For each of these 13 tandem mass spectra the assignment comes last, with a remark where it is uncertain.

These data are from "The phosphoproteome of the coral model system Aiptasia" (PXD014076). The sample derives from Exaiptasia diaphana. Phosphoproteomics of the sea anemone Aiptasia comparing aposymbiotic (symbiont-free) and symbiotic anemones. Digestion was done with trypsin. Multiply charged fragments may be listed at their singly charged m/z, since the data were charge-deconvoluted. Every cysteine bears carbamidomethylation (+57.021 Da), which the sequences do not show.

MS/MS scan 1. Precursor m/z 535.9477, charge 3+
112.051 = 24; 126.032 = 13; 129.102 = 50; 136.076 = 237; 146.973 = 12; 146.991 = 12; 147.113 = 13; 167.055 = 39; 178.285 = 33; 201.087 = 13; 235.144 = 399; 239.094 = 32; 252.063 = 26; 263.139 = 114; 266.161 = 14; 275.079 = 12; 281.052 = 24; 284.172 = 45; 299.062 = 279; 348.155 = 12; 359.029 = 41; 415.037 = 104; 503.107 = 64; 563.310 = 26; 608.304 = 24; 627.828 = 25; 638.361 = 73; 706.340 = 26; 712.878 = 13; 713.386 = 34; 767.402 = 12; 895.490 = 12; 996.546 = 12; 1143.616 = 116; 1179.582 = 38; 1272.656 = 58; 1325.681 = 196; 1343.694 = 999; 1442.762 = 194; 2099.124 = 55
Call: YVAEFTKEPEKHK
Est. probability: 99%
PTMs: none; Monoisotopic mass: 1604.8199 Da; Share of listed intensity explained: 75%; Source protein: 14-3-3 domain-containing protein (A0A913Y920); Measured neutral mass: 1604.821 Da
Ions assigned:
  1343.69 y11
  235.14 a2
  136.08 imm(Y)
  1325.68 y11-H2O
  1442.76 y12
  1143.62 y9
  263.14 b2
  638.36 y5
  1272.66 y10
  129.10 y1-H2O
  284.17 y2
  563.31 y9-H2O²⁺
  627.83 y10-H2O²⁺
  266.16 y2-H2O
  147.11 y1
  712.88 y12-H2O²⁺
  201.09 int AE
  767.40 y6
  895.49 y7
  348.16 int AEF
  996.55 y8

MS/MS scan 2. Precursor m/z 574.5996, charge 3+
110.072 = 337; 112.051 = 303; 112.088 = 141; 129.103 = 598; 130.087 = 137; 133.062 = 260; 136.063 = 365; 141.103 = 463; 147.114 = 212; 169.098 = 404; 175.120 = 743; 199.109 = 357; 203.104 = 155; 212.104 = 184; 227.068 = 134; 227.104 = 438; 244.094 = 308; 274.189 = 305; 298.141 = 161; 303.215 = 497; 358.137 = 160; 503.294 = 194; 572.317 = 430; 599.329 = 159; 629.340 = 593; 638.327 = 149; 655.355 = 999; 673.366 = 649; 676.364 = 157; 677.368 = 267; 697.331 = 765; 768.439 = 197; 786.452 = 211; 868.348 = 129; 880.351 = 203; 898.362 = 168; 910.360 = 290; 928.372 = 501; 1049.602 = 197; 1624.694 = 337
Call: APEPNNNTITS[+79.9663]AEKR
Est. probability: 98%
PTMs: phosphorylation on S11; Monoisotopic mass: 1720.7781 Da; Share of listed intensity explained: 29%; Source protein: dual-specificity kinase (A0A913XMV2); Measured neutral mass: 1720.777 Da
Ions assigned:
  175.12 y1
  673.37 y6-H3PO4
  303.22 y2
  141.10 a2
  572.32 y5-H3PO4
  169.10 b2
  786.45 y7-H3PO4
  503.29 y4
  298.14 b3
  112.09 imm(R-NH3)

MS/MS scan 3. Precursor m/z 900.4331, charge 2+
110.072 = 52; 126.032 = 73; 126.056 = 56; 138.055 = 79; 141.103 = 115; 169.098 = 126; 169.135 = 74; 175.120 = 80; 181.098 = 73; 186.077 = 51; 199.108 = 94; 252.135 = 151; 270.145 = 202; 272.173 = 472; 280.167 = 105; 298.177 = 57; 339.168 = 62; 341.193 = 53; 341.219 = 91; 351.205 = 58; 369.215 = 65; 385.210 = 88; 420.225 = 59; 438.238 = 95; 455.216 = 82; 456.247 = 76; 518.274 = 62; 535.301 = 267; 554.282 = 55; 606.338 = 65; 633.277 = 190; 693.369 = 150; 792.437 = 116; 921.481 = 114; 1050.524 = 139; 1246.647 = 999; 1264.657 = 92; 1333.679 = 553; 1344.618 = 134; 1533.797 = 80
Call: APTVSPVEEVSAPPS[+79.9663]PR
Est. probability: 99%
PTMs: phosphorylation on S15; Monoisotopic mass: 1798.8502 Da; Share of listed intensity explained: 72%; Source protein: Uncharacterized protein (A0A913Y7U2); Measured neutral mass: 1798.852 Da
Ions assigned:
  1333.68 y13-H3PO4
  272.17 y2
  535.30 y5-H3PO4
  270.15 b3
  633.28 y5
  252.14 b3-H2O
  693.37 y7-H3PO4
  1050.52 y10-H3PO4
  1344.62 y12
  169.10 b2
  792.44 y8-H3PO4
  141.10 a2
  921.48 y9-H3PO4
  280.17 int PTV-H2O
  438.24 b5-H2O
  199.11 int PT
  1264.66 b13
  341.22 a4
  385.21 int PTVS
  455.22 int PVEE
  1533.80 y15-H3PO4
  175.12 y1
  456.25 b5
  181.10 int PT-H2O
  606.34 y6-H3PO4
  369.22 b4
  351.21 b4-H2O
  298.18 int PTV
  554.28 int PVEEV
  341.19 y3-H3PO4

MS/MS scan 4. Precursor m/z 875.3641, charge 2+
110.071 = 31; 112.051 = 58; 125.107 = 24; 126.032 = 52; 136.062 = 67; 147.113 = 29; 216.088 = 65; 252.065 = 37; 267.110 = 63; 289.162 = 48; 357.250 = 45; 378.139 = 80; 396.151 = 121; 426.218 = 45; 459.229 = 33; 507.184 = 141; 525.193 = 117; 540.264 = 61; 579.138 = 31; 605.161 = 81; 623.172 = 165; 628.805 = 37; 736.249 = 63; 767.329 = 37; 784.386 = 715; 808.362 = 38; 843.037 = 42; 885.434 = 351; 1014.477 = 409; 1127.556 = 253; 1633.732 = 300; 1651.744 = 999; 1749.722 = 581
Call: [-17.0265]-QNS[+79.9663]TEIETPFNHNR
Est. probability: 60%
Lower-ranked matches: [-17.0265]-QNST[+79.9663]EIETPFNHNR - 35%
The fragments leave the site open.
Measured neutral mass: 1748.714 Da
Ions assigned, assuming the first:
  784.39 y6
  1749.72 p
  1014.48 y8
  885.43 y7
  1127.56 y9
  623.17 b5
  396.15 b4-H3PO4
  525.19 b5-H3PO4
  605.16 b5-H2O
  736.25 b6
  540.26 y4
  289.16 y2
  426.22 y3
  628.81 y10²⁺
  110.07 imm(H)

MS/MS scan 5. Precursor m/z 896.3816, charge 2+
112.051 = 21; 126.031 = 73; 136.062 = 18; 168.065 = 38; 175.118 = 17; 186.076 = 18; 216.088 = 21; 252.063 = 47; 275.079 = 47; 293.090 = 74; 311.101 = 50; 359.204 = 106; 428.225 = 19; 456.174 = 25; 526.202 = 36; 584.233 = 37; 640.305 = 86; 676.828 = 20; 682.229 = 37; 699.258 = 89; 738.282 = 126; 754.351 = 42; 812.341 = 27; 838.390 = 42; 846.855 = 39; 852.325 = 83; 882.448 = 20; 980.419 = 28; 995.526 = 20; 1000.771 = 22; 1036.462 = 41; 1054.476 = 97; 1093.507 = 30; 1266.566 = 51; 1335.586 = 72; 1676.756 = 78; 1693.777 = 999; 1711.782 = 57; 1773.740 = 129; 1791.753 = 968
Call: [-17.0265]-QTENQDLKNPDS[+79.9663]PSR
Est. probability: 99%
PTMs: cyclisation to pyroglutamate on the N-terminus and phosphorylation on S12; Monoisotopic mass: 1790.7472 Da; Share of listed intensity explained: 54%; Source protein: Fibronectin type-III domain-containing protein (A0A913XRQ8); Measured neutral mass: 1790.749 Da
Ions assigned:
  1791.75 p
  738.28 y6
  359.20 y3
  1054.48 b9
  699.26 b6
  640.31 y6-H3PO4
  852.33 y7
  1335.59 b12-H3PO4
  1266.57 b11
  754.35 y7-H3PO4
  1036.46 b9-H2O
  682.23 b6-NH3
  584.23 b5
  526.20 y4
  1093.51 y9
  980.42 y8
  812.34 b7
  456.17 b4
  882.45 y8-H3PO4
  676.83 y12-H3PO4²⁺
  995.53 y9-H3PO4
  428.23 y4-H3PO4
  175.12 y1

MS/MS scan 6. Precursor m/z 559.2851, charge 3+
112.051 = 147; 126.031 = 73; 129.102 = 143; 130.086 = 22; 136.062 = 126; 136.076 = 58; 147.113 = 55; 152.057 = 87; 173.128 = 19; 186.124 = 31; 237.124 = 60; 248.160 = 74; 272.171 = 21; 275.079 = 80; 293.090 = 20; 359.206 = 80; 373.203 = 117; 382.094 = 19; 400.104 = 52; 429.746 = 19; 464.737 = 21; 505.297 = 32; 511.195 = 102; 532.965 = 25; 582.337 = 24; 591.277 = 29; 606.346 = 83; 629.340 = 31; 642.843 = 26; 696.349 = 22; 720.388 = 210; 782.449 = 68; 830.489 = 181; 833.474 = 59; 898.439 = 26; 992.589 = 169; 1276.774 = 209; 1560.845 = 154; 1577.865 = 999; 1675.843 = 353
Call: RVS[+79.9663]KEYINTSAVTK
Est. probability: 98%
PTMs: phosphorylation on S3; Monoisotopic mass: 1674.8342 Da; Share of listed intensity explained: 30%; Source protein: Tudor domain-containing protein (A0A913YQY5); Measured neutral mass: 1674.833 Da
Ions assigned:
  1675.84 p
  720.39 y7
  129.10 y1-H2O
  373.20 b6-H3PO4²⁺
  606.35 y6
  248.16 y2
  833.47 y8
  136.08 imm(Y)
  147.11 y1
  505.30 y5
  582.34 b5-H3PO4
  130.09 y1-NH3
  429.75 b7-H3PO4²⁺

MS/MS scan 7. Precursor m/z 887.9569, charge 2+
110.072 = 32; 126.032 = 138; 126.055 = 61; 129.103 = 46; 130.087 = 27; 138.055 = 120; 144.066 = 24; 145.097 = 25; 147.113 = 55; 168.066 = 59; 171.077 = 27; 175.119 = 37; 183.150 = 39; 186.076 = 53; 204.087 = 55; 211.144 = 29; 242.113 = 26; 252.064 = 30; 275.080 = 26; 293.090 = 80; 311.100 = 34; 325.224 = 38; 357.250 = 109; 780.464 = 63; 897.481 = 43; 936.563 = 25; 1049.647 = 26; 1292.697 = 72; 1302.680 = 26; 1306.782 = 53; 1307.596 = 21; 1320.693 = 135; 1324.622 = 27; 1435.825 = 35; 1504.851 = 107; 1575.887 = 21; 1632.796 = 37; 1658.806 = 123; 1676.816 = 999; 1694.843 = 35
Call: TAS[+79.9663]EGSLLRPGPTAPIK
Est. probability: 70%
Lower-ranked matches: T[+79.9663]ASEGSLLRPGPTAPIK - 25%
The fragments leave the site open.
Measured neutral mass: 1773.899 Da
Ions assigned, assuming the first:
  1320.69 b14-H3PO4
  357.25 y3
  1504.85 y15-H3PO4
  780.46 y8
  147.11 y1
  1306.78 y13
  129.10 y1-H2O
  897.48 b9-H3PO4
  1435.83 y14
  130.09 y1-NH3
  1049.65 y10
  242.11 b3-H3PO4
  936.56 y9
  145.10 a2
  1575.89 y16-H3PO4

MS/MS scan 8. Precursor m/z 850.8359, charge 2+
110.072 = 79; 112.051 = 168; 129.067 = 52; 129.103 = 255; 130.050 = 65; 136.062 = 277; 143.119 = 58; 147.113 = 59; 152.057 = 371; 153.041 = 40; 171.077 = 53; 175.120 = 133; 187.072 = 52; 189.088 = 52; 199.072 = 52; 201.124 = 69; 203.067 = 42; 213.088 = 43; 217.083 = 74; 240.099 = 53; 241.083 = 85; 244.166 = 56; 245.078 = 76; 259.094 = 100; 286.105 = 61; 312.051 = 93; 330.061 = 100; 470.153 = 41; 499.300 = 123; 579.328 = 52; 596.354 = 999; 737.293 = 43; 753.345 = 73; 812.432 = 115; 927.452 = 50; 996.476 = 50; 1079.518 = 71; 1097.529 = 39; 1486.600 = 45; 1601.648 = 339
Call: TSDSDTS[+79.9663]DSEPPLNR
Est. probability: 85%
Lower-ranked matches: TSDSDT[+79.9663]SDSEPPLNR - 5%
The fragments leave the site open.
PTMs: phosphorylation on S7; Monoisotopic mass: 1699.6574 Da; Share of listed intensity explained: 37%; Measured neutral mass: 1699.657 Da
Ions assigned, assuming the first:
  596.35 y5
  175.12 y1
  499.30 y4
  812.43 y7
  286.11 b3-H2O
  171.08 b2-H2O
  579.33 y5-NH3
  189.09 b2
  996.48 y9-H3PO4
  927.45 y8
  1097.53 y10-H3PO4

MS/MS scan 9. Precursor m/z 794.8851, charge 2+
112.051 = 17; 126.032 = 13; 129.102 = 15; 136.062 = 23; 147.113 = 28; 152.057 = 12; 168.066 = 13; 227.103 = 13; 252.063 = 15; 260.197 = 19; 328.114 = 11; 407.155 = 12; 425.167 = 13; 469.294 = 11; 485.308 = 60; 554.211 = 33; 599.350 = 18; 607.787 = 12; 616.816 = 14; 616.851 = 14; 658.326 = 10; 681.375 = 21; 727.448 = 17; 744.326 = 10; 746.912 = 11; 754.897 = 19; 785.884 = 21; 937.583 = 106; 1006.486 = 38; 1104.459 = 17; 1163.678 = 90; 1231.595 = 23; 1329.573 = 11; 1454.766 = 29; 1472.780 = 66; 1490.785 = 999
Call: [+42.0106]-SES[+79.9663]PEPIKNPQIK
Est. probability: 99%
PTMs: acetylation on the N-terminus and phosphorylation on S3; Monoisotopic mass: 1587.7546 Da; Share of listed intensity explained: 31%; Measured neutral mass: 1587.756 Da
Ions assigned:
  937.58 y8
  1163.68 y10
  485.31 y4
  1006.49 b9-H3PO4
  554.21 b5-H3PO4
  147.11 y1
  1231.60 b11-H3PO4
  681.38 y12-H3PO4²⁺
  785.88 p-H2O²⁺
  260.20 y2
  599.35 y5
  1104.46 b9
  727.45 y6
  129.10 y1-H2O
  616.85 y11-H3PO4²⁺
  425.17 b4-H3PO4
  1329.57 b11
  469.29 y8²⁺
  328.11 b3-H3PO4

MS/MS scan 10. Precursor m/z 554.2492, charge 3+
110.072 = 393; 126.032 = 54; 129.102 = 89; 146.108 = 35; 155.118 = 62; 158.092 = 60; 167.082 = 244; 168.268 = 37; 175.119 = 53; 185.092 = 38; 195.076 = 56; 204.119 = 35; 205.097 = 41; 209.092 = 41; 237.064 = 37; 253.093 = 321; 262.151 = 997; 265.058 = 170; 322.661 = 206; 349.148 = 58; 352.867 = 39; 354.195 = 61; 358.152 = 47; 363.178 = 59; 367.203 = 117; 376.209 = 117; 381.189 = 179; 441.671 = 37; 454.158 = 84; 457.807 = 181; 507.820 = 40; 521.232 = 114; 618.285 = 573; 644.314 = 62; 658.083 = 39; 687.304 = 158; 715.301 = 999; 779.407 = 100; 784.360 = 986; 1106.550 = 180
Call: HDKPTTVPS[+79.9663]PSGDSR
Est. probability: 99%
PTMs: phosphorylation on S9; Monoisotopic mass: 1659.7254 Da; Share of listed intensity explained: 63%; Source protein: asparaginase (A0A913X0J4); Measured neutral mass: 1659.726 Da
Ions assigned:
  262.15 y2
  784.36 y8-H3PO4
  618.29 y6
  110.07 imm(H)
  253.09 b2
  167.08 int PS-H2O
  381.19 b3
  265.06 int PS[+79.9663]
  687.30 y7-H3PO4
  521.23 y5
  779.41 b7
  158.09 y1-NH3
  363.18 b3-H2O
  175.12 y1
  209.09 y4-NH3²⁺
  185.09 int PS
  441.67 y8²⁺
  237.06 int PS[+79.9663]-CO

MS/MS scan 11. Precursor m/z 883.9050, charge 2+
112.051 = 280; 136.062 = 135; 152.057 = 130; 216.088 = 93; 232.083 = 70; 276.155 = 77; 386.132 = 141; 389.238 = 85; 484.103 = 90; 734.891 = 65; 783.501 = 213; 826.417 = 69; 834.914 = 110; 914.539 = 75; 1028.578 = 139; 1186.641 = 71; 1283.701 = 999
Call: S[+79.9663]NSDPGTNMPLALLEK
Est. probability: 75%
Lower-ranked matches: SNS[+79.9663]DPGTNMPLALLEK - 15%
The fragments leave the site open.
Source protein: Uncharacterized protein (A0A913YUD1); Measured neutral mass: 1765.795 Da
Ions assigned, assuming the first:
  1283.70 y12
  783.50 y7
  386.13 b4-H3PO4
  1028.58 y9
  834.91 p-H3PO4²⁺
  484.10 b4
  389.24 y3
  276.16 y2
  914.54 y8
  1186.64 y11

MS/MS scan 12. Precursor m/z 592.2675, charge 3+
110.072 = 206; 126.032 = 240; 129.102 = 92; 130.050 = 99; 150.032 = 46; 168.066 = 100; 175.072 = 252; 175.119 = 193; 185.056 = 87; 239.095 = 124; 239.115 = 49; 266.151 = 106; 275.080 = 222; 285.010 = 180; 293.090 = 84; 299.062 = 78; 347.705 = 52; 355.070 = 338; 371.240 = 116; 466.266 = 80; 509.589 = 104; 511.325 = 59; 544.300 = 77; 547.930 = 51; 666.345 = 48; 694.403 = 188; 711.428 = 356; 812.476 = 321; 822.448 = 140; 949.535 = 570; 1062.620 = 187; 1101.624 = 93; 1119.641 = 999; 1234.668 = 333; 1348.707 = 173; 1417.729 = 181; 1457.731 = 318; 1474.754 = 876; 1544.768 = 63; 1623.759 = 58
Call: DS[+79.9663]GSNDGLHTPSRPVR
Est. probability: 70%
Lower-ranked matches: DSGS[+79.9663]NDGLHTPSRPVR - 25%
The fragments leave the site open.
Measured neutral mass: 1773.781 Da
Ions assigned, assuming the first:
  1119.64 y10
  1474.75 y14-H2O
  949.54 y8
  711.43 y6
  1234.67 y11
  812.48 y7
  110.07 imm(H)
  175.12 y1
  694.40 y6-NH3
  1062.62 y9
  1417.73 y13-H2O
  1348.71 y12
  371.24 y3
  1101.62 y10-H2O
  185.06 b2-H3PO4
  466.27 y8-H2O²⁺
  347.71 y6-NH3²⁺
  239.12 int HT
  666.35 y12-NH3²⁺

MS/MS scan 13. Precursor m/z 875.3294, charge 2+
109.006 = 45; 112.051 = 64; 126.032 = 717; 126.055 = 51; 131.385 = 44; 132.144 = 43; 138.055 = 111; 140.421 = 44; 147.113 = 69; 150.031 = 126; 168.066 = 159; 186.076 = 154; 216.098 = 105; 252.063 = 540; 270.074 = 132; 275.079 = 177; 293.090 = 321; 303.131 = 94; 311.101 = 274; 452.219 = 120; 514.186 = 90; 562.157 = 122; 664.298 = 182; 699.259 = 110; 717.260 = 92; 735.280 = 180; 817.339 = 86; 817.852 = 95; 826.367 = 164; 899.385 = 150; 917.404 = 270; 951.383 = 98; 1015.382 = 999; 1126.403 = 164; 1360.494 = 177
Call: SGASSSEEPSS[+79.9663]PDSAM[+15.9949]K
Est. probability: 75%
Lower-ranked matches: SGASSSEEPS[+79.9663]SPDSAM[+15.9949]K - 15%
The fragments leave the site open.
Source protein: SWI/SNF complex subunit SMARCC2 (A0A913YAN3); Measured neutral mass: 1748.644 Da
Ions assigned, assuming the first:
  1015.38 y9
  917.40 y9-H3PO4
  664.30 y6
  735.28 b8
  1360.49 y12
  452.22 y4
  216.10 b3
  951.38 y9-CH4SO
  303.13 b4
  147.11 y1